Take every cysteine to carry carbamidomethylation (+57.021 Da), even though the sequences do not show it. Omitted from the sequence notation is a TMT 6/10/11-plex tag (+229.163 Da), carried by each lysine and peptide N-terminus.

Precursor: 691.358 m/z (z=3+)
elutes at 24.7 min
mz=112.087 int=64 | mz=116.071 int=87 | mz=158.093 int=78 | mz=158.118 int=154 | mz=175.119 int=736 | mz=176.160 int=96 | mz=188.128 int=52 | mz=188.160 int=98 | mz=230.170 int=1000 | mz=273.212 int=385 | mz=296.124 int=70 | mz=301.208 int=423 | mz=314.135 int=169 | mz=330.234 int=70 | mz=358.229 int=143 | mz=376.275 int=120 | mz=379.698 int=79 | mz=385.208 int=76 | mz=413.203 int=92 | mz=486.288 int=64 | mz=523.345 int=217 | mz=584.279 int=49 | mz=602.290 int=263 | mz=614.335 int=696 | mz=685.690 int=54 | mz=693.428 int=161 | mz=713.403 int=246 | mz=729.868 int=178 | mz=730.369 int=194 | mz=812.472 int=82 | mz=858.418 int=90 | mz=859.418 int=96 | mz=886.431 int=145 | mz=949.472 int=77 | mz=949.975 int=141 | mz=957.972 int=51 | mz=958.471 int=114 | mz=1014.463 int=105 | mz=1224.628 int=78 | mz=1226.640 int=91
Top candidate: APTDVVTQGSERPQSDR 90%
Modified residues: only the fixed ones
Calculated mass: 2071.0497 Da
Bond coverage: 7 of 16
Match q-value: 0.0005
Species: Mus musculus
Observed mass: 2071.052 Da
Order taken from the database: P2-D4, T7-E11, P13-D16
Fragment annotation:
ion	m/z
R-17 immonium	112.09
y1-17	158.09
y1	175.12
intact tag	230.17
a1	273.21
internal PTD-18	296.12
b1	301.21
internal PTD	314.14
y6^2+	379.70
internal PTDV	413.20
y5-18	584.28
y5	602.29
b4	614.34
b5	713.40
y13^2+	729.87
y13^2+ iso1	730.37
b6	812.47
y16^2+	886.43
b16^2+	949.47
b16^2+ iso1	949.98
y9-17	1014.46

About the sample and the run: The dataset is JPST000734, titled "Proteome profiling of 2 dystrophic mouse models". Sampled organism(s): Mus musculus. Recorded for this sample: strain: C57BL/6 background; material: tibialis anterior muscle; health: mixed: healthy and Duchenne muscular dystrophy models; multiplexed genotypes: wild type, mdx, mdx52 (3 mice each); fraction: IEF fraction 45. Digestion was done with trypsin. The fragmentation method was HCD, and the measurements were made on Q Exactive.